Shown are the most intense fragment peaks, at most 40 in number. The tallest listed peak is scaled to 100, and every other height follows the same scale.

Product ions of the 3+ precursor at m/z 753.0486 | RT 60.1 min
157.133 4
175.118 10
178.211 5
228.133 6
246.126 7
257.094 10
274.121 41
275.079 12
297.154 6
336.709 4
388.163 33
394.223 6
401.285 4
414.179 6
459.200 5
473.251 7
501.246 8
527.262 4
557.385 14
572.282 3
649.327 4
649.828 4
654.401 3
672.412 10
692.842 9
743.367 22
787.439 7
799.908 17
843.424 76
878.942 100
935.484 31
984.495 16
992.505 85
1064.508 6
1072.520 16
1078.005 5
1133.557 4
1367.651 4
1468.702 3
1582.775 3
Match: LC[+57.0215]NLASITSFTFDDDRLIR (prob. 99%)
Modifications: carbamidomethylation on C2 | Monoisotopic mass: 2256.1209 Da | Error: +1.4 ppm | Share of listed intensity explained: 90% | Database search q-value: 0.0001 | Species: Mycolicibacterium smegmatis | Observed mass: 2256.124 Da | Order taken from the database: F10-D13
Annotation:
175.118: y1
401.285: y3
557.385: y4
672.412: y5
336.709: y5 2+
787.439: y6
394.223: y6 2+
649.327: y10 2+
692.842: y11 2+
743.367: y12 2+
799.908: y13 2+
843.424: y14 2+
878.942: y15 2+
935.484: y16 2+
992.505: y17 2+
1072.520: y18 2+
274.121: b2
388.163: b3
501.246: b4
572.282: b5
654.401: y5-H2O
1133.557: y9-NH3
1367.651: y11-NH3
1468.702: y12-NH3
246.126: a2
473.251: a4
228.133: internal NL
275.079: internal C[+57.0215]N
459.200: internal C[+57.0215]NLA
649.828: y10 2+ 13C

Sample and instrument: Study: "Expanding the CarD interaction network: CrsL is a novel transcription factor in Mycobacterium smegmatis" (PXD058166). Biological source: Mycolicibacterium smegmatis. Digestion: trypsin. The instrument in this experiment was Orbitrap Fusion Lumos; ions were fragmented by HCD.